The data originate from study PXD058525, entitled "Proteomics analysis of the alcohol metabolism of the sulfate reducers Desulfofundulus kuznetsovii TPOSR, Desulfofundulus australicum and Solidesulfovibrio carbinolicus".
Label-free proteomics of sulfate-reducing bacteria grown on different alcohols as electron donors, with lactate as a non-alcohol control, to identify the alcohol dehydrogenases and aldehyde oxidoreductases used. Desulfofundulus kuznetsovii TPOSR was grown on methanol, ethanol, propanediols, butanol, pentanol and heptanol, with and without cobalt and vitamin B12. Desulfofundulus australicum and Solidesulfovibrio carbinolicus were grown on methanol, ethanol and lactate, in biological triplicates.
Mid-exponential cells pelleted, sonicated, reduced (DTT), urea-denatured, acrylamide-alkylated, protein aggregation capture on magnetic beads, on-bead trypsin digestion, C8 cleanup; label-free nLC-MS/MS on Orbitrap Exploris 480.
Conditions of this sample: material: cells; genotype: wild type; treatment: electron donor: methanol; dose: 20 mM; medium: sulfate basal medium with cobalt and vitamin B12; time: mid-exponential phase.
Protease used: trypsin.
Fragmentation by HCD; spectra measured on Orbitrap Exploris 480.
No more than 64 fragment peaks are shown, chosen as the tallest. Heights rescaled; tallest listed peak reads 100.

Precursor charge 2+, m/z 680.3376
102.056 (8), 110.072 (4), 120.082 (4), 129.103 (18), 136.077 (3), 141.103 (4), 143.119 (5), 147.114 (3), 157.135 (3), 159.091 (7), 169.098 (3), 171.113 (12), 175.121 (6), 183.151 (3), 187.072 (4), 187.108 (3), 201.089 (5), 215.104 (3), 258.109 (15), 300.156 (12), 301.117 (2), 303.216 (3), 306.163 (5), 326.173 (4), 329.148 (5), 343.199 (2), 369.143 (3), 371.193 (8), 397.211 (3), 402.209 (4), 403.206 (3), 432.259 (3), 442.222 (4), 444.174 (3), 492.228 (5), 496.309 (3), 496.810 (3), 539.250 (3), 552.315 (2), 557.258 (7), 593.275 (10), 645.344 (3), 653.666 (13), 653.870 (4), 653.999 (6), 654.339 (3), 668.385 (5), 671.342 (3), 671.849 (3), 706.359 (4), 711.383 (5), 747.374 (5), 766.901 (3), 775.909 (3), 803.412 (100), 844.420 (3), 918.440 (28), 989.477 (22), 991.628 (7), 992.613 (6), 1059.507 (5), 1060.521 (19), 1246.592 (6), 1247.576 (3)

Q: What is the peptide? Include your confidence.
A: LGEAADPITGEMR
Probability correct: 99%

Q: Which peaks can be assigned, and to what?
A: imm(E) (102.06) | a2 (143.12) | b2 (171.11) | y1 (175.12) | internal-GE (187.07) | internal-EA (201.09) | internal-GEA (258.11) | b3 (300.16) | y2 (306.16) | internal-DPI (326.17) | internal-GEAA (329.15) | a4 (343.20) | b4 (371.19) | internal-ADPI (397.21) | y7^2 (402.21) | y4 (492.23) | b6-H2O (539.25) | b6 (557.26) | y5 (593.28) | y6 (706.36) | y7 (803.41) | y8 (918.44) | y9 (989.48) | y10 (1060.52) | y12 (1246.59)

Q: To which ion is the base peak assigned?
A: The ion y7 gives the peak at m/z 803.412; it corresponds to the last 7 residues (PITGEMR), charge 1+.

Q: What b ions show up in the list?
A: b2, b3, b4 and b6.